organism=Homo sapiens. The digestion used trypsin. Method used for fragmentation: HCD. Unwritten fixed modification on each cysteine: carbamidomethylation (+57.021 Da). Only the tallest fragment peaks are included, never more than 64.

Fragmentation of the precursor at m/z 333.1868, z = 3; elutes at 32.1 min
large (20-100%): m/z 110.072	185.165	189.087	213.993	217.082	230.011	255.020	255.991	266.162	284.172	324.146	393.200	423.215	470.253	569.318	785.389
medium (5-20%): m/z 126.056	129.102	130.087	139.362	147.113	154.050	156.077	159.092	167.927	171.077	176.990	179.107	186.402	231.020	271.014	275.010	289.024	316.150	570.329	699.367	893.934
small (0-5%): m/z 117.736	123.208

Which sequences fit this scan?
1. LVSEVWHK (confident)

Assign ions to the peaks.
110.072 imm. H
129.102 y1-H2O
130.087 y1-NH3
147.113 y1
159.092 imm. W
185.165 a2
266.162 y2-H2O
284.172 y2
316.150 internal-VSE
393.200 y6^2
423.215 internal-VWH
470.253 y3
569.318 y4
785.389 y6

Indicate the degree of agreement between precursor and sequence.
The deviation from the calculated m/z of 333.1870 is -0.7 ppm.

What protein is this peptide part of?
Ubiquitin carboxyl-terminal hydrolase 20 (USP20, Q9Y2K6), residues 195 to 202.

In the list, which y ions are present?
y1, y2, y3, y4 and y6.